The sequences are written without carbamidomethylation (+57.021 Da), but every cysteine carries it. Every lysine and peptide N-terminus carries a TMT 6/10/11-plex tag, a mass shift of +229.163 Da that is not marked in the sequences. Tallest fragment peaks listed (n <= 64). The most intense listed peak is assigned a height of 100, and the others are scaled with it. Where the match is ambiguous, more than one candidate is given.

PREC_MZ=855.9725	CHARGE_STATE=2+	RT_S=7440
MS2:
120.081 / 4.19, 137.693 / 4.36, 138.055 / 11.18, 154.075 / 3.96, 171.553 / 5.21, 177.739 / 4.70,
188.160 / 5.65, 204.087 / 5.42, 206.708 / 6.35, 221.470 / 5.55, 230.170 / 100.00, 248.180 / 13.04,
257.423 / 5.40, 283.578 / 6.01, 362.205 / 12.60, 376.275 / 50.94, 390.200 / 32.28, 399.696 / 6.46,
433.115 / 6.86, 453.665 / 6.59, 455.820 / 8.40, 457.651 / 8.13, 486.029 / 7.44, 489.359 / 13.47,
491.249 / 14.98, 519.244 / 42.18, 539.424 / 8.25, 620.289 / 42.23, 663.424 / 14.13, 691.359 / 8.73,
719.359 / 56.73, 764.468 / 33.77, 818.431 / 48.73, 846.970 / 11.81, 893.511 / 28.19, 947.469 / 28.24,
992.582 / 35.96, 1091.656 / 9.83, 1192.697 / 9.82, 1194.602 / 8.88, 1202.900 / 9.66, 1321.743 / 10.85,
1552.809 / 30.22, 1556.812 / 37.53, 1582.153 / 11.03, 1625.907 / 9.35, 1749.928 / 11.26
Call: CETVVETSSLK
Confidence in the match: confident
Modifications: only the fixed ones
Molecular formula: C67[13C]8H129N15[15N]2O25S
Matched intensity: 71%
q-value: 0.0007
Protein: 116 kDa U5 small nuclear ribonucleoprotein component (EFTUD2, Q15029)
Protein positions: 663-673
Fragment ions: intact tag = 230.17, a(1) = 362.21, y(1) = 376.28, b(1) = 390.20, y(2) = 489.36, a(2) = 491.25, b(2) = 519.24, b(3) = 620.29, y(4) = 663.42, a(4) = 691.36, b(4) = 719.36, y(5) = 764.47, b(5) = 818.43, p-H2O 2+ = 846.97, y(6) = 893.51, b(6) = 947.47, y(7) = 992.58, y(8) = 1091.66, y(9) = 1192.70, y(10) = 1321.74

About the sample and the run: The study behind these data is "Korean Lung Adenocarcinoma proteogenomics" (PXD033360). The sample analysed here came from Homo sapiens. Sample details: material: lung tissue; clinical group: never-smoker lung adenocarcinoma without EGFR or ALK alteration; extract: tryptic peptides, high-pH reversed-phase fraction, global proteome; fraction: 7. Digestion of the proteins employed trypsin. Run on Q Exactive, fragmented with HCD.